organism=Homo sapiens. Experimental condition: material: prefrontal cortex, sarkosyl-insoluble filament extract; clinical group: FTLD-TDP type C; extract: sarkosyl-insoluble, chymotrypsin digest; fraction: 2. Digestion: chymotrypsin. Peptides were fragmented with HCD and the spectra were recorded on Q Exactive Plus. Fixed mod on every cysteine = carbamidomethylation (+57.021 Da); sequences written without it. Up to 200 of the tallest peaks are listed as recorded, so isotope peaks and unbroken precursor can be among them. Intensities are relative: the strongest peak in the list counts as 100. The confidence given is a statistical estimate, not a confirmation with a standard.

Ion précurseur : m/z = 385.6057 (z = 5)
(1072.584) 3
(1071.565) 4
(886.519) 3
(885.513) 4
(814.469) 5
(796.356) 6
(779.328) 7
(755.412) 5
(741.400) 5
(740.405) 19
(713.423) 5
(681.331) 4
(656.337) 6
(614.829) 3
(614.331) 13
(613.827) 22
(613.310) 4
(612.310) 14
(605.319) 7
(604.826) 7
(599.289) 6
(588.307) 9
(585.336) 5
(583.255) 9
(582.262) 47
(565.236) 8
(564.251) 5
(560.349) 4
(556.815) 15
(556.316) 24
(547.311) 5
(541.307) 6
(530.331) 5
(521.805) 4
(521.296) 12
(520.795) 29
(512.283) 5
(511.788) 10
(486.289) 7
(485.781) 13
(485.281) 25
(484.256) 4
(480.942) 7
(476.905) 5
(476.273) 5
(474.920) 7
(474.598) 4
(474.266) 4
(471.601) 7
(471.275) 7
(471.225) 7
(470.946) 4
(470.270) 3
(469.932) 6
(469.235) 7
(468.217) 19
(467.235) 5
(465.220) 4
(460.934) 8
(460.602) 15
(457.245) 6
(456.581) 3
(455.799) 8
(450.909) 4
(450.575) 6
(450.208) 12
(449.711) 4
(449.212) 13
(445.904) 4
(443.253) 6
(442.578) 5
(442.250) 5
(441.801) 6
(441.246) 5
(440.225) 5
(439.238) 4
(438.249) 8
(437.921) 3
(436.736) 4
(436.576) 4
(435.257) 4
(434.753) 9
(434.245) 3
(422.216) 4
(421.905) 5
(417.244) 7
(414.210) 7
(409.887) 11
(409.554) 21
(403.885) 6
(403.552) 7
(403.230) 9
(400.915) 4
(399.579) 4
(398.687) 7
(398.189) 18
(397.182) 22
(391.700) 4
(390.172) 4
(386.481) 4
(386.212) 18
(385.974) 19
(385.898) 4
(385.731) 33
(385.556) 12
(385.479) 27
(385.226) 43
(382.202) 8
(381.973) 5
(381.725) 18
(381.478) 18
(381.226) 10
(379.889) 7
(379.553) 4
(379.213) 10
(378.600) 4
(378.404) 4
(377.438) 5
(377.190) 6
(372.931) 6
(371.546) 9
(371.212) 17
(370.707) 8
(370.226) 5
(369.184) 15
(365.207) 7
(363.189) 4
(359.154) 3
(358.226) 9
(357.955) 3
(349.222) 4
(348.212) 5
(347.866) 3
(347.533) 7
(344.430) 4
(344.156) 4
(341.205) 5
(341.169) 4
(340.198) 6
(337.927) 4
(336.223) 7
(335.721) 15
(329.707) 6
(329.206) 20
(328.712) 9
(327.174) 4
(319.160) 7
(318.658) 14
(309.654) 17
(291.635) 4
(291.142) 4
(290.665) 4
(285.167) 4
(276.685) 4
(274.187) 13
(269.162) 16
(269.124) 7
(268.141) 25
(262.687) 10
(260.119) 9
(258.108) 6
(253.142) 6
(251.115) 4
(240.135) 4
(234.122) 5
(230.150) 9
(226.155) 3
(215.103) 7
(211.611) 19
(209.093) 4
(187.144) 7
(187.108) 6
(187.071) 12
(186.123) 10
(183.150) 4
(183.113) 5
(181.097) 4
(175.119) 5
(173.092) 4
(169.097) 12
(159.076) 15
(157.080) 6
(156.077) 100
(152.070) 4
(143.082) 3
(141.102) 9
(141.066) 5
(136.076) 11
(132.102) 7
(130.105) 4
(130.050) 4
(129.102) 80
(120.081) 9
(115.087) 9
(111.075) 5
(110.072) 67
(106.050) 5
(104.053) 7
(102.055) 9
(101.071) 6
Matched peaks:
101.071 a1+
102.055 Imm-E
110.072 Imm-H
111.075 Imm-H 13C
115.087 AA-CO internal
143.082 AA internal
156.077 y1+
157.080 y1+ 13C
159.076 DA-CO internal
173.092 AT internal
186.123 KG internal
187.071 DA internal
187.108 VD-CO internal
215.103 VD internal
230.150 TK internal
234.122 b4-H2O++
258.108 DAA internal
268.141 b2-NH3+
269.162 y2+
285.167 b2+
291.142 b5-H2O++
291.635 b5-NH3++
340.198 y3+
341.169 b6-NH3++
344.156 GNTA internal
347.533 y10+++
347.866 y10+++ 13C
359.154 DAAT internal
370.707 y7++
371.212 y11+++
371.546 y11+++ 13C
382.202 parent-NH3^5
397.182 b3-NH3+
409.554 y12+++
409.887 y12+++ 13C
414.210 b3+
434.753 y8++
435.257 y8++ 13C
441.246 y4+
442.578 y13+++
457.245 b13+++
467.235 b4-H2O+
468.217 b4-NH3+
476.273 y9-H2O++
485.281 y9++
485.781 y9++ 13C
511.788 y10-H2O++
512.283 y10-NH3++
520.795 y10++
521.296 y10++ 13C
547.311 y11-H2O++
556.316 y11++
556.815 y11++ 13C
582.262 b5-NH3+
599.289 b5+
604.826 y12-H2O++
605.319 y12-NH3++
612.310 y6+
613.310 y6+ 13C
613.827 y12++
614.331 y12++ 13C
614.829 y12++ 13C2
681.331 b6-NH3+
740.405 y7+
796.356 b7-NH3+
Peptide: QREANVDAATKKGNTALH (prob. 0.99)
Mods: none
Formula: C79H134N28O28
Theoretical neutral mass: 1922.9922 Da
Bond coverage: 15 of 17
Protein: Ankyrin-3 (ANK3, Q12955)
Taxon: Homo sapiens
Neutral mass: 1922.992 Da
Specificity: one end was not made by the enzyme
Stretches of unproven order: Q1-R2, A4-N5